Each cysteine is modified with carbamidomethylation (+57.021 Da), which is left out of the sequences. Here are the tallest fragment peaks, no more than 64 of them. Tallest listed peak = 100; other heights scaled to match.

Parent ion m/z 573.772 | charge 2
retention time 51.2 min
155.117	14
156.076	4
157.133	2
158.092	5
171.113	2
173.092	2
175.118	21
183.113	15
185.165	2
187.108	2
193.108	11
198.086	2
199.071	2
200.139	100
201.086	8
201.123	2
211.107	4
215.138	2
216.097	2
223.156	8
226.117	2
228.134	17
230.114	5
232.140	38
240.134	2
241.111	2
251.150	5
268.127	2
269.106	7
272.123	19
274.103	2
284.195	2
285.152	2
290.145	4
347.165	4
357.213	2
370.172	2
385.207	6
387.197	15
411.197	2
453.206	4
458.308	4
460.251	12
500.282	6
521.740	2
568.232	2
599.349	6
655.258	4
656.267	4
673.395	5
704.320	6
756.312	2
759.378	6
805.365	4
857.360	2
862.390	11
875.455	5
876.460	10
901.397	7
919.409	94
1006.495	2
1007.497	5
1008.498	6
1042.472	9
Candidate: NIGGTEDIDGR (confident)
Formula: C45H75N15O20; Theoretical neutral mass: 1145.5313 Da; Intensity explained: 59%; Precursor neutral mass: 1145.529 Da; Residues whose order the peaks leave open: N1-I2, E6-D7
Fragment annotation: 158.092 (y1-NH3), 171.113 (int(IG)), 175.118 (y1), 198.086 (int(GGT-H2O)), 200.139 (a2), 211.107 (b2-NH3), 216.097 (int(GGT)), 228.134 (b2), 232.140 (y2), 268.127 (b3-NH3), 285.152 (b3), 347.165 (y3), 460.251 (y4), 704.320 (y6), 805.365 (y7), 862.390 (y8), 901.397 (y9-H2O), 919.409 (y9)
Probable second peptide in the scan: GDTNCVIPDR [z=2] - 274.103 (b3), 290.145 (y2), 387.197 (y3), 500.282 (y4), 599.349 (y5), 759.378 (y6)

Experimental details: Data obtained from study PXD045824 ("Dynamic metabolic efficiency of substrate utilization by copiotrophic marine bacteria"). The study's record names Alteromonas macleodii and Ruegeria pomeroyi DSS-3. Digestion enzyme: trypsin. Analysis was carried out on Orbitrap Fusion.